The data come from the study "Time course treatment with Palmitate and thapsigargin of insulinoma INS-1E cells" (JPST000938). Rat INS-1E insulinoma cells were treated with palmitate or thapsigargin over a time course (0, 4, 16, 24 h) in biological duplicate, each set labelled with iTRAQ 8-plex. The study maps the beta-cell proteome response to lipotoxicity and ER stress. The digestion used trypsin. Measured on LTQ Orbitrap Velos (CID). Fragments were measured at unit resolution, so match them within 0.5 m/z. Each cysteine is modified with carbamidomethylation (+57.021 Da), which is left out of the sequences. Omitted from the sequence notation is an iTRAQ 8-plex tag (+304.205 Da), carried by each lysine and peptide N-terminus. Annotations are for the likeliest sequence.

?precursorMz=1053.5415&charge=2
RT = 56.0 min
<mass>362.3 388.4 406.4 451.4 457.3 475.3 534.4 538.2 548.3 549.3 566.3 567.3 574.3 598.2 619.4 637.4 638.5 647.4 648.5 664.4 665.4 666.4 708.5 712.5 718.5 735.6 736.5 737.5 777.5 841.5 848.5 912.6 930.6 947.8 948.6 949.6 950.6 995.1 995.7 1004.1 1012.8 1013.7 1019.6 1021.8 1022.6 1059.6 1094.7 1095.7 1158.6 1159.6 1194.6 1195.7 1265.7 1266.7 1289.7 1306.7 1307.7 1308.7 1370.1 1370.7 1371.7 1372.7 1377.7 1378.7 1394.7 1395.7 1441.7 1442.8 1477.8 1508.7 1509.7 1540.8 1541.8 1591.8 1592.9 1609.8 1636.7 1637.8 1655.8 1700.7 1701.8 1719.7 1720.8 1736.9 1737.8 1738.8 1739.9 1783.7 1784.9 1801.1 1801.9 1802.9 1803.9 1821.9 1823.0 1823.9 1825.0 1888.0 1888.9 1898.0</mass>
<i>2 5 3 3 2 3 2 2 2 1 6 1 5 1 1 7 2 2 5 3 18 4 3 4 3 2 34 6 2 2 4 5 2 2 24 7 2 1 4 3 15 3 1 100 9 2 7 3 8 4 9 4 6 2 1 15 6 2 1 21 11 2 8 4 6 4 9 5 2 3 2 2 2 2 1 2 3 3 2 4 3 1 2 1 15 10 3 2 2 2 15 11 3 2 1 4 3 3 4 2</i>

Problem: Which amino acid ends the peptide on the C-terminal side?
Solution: That is lysine (K).

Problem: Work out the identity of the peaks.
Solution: y1 (451.4); y3 (712.5); y4 (841.5); y5 (912.6); y7 (1158.6); y9 (1370.7); y10 (1441.7); y11 (1540.8); b1 (406.4); b2 (566.3); b3 (665.4); b4 (736.5); b6 (948.6); b8 (1194.6); b9 (1265.7); b10 (1394.7); b11 (1508.7); b12 (1655.8); b2-H2O (548.3); b3-H2O (647.4); b4-H2O (718.5); b10-NH3 (1377.7); a4 (708.5); b2 13C (567.3); b3 13C (666.4); b4 13C (737.5); b6 13C (949.6); y7 13C (1159.6); b8 13C (1195.7); b9 13C (1266.7); y9 13C (1371.7); b10-NH3 13C (1378.7); b10 13C (1395.7); y10 13C (1442.8); b11 13C (1509.7); y11 13C (1541.8)

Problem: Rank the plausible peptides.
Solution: TCVAPDVFAENM[Oxidation]K [firm, 99%]

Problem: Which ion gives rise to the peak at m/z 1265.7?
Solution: Identity of m/z 1265.7: b9 - the first 9 residues (TCVAPDVFA), charge 1+.